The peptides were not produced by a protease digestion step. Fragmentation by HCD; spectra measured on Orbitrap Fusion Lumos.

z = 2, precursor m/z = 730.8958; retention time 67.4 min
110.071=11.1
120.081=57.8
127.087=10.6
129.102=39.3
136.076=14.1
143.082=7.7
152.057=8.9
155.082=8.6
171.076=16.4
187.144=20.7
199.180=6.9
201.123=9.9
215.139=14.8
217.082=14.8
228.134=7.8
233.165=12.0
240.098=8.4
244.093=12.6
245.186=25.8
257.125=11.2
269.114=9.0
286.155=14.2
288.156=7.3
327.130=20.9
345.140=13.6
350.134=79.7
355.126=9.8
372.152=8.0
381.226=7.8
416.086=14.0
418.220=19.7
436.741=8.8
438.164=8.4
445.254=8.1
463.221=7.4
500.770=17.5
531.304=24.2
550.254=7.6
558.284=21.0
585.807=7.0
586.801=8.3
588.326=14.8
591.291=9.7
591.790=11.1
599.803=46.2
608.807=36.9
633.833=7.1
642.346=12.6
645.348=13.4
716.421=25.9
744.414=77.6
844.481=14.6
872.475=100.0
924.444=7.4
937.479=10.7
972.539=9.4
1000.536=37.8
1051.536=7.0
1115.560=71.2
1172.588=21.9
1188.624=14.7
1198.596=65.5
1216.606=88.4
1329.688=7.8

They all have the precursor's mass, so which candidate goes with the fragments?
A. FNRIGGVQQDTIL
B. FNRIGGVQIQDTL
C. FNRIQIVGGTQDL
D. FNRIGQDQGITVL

A; FNRIGGVQQDTIL.

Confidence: very strong
Interpreted peaks: [(120.081, "imm(F)"), (187.144, "int TI-CO"), (215.139, "int TI"), (217.082, "int DT"), (228.134, "int VQ"), (244.093, "int QD"), (245.186, "y2"), (257.125, "int QQ"), (327.130, "int QDT-H2O"), (345.140, "int QDT"), (372.152, "int QQD"), (418.220, "b3"), (436.741, "b8(2+)"), (500.770, "b9(2+)"), (531.304, "b4"), (558.284, "b10(2+)"), (588.326, "b5"), (599.803, "b11-H2O(2+)"), (608.807, "b11(2+)"), (645.348, "b6"), (716.421, "a7"), (744.414, "b7"), (844.481, "a8"), (872.475, "b8"), (972.539, "a9"), (1000.536, "b9"), (1115.560, "b10"), (1198.596, "b11-H2O"), (1216.606, "b11"), (1329.688, "b12")]